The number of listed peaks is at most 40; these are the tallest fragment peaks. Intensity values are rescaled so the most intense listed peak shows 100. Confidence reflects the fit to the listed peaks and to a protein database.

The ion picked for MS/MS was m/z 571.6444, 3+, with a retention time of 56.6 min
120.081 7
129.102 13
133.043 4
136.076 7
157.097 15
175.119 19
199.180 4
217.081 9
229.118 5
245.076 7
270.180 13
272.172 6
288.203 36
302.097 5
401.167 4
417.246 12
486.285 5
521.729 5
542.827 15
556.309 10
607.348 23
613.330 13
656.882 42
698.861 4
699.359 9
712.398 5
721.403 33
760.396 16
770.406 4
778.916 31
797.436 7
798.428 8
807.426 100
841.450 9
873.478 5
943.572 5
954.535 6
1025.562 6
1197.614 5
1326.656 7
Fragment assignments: 175.12: y1 +R; 288.20: y2 +I; 417.25: y3 +E; 486.29: y8++; 542.83: y9++ +I; 607.35: y10++ +E; 656.88: y11++ +V; 721.40: y12++ +E; 778.92: y13++ +D; 807.43: y14++ +G; 157.10: b2 +VG; 401.17: b4 +DE; 841.45: y7-NH3; 954.54: y8-NH3; 712.40: y12-H2O++; 770.41: y13-NH3++; 798.43: y14-H2O++; 129.10: a2; 217.08: internal-DE-CO; 229.12: internal-EV; 245.08: internal-DE; 302.10: internal-GDE
Rank 1: VGDEVEIIGLRDEIR
Confidence in the match: very high
Precursor error: +0.5 ppm
Matched intensity: 76%
Bonds covered: 10 of 14
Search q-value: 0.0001
Neutral mass: 1711.911 Da
Residues the ladder does not order: I8-D12

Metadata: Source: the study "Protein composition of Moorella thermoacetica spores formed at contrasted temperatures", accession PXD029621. The sample derives from Moorella thermoacetica ATCC 39073. Recorded for this sample: strain: ATCC 39073; material: spores; treatment: sporulation at 55 °C; medium: meat liver agar; extract: total spore protein extract. Proteolytic enzyme: trypsin. The fragmentation method was HCD, and the measurements were made on Exactive Plus.